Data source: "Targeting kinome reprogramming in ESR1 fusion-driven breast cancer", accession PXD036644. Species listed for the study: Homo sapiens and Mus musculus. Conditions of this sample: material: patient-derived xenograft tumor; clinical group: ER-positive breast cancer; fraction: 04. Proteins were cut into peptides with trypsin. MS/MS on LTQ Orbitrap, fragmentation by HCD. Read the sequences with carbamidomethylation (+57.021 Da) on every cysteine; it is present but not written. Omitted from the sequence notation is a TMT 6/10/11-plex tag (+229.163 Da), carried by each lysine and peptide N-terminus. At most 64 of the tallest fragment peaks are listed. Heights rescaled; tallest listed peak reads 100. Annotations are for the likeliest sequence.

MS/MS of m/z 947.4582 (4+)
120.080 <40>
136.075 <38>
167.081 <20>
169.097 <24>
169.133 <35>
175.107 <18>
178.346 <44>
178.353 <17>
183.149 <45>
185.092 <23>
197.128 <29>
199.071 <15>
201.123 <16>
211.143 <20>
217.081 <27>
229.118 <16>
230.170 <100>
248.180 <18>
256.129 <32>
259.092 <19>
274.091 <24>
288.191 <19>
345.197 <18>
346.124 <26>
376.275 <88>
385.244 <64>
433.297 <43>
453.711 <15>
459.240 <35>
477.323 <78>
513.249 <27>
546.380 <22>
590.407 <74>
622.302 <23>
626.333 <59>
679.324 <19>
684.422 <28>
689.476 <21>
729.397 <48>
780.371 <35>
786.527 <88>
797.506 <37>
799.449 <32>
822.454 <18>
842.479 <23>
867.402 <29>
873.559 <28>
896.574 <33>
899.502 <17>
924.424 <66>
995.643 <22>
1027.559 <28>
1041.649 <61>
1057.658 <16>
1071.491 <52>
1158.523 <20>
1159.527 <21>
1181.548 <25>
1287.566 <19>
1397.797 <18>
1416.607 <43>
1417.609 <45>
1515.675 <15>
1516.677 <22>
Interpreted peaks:
376.275  y1
477.323  y2
590.407  y3
689.476  y4
786.527  y5
873.559  y6
1041.649  y8
459.240  b2
622.302  b3
679.324  b4
780.371  b5
867.402  b6
924.424  b7
1071.491  b8
1158.523  b9
1287.566  b10
1416.607  b11
1515.675  b12
167.081  int. PS-H2O
169.097  int. AP
169.133  int. PV-CO
185.092  int. PS
197.128  int. PV
199.071  int. SE-H2O
201.123  int. EV-CO
217.081  int. SE
229.118  int. EV
256.129  int. APS
259.092  int. EE
346.124  int. SEE
120.080  F immonium
136.075  Y immonium
230.170  whole tag
1159.527  b9 iso1
1417.609  b11 iso1
1516.677  b12 iso1
Rank 1: NDYGTSGFSEEVLYYTSGCAPSMPASPVLTK
Estimated probability: 99%
Alternative assignments: none
Mods: only the fixed ones; Formula: C162[13C]8H258N36[15N]2O55S2; Precursor mass error: -4.6 ppm; Share of listed intensity explained: 63%; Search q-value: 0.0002; Source protein: Fibronectin type-III domain-containing protein 3A (FNDC3A, Q9Y2H6); Organism: Homo sapiens; Measured neutral mass: 3785.804 Da; Residues whose order the peaks leave open: N1-D2, L13-M23, P24-A25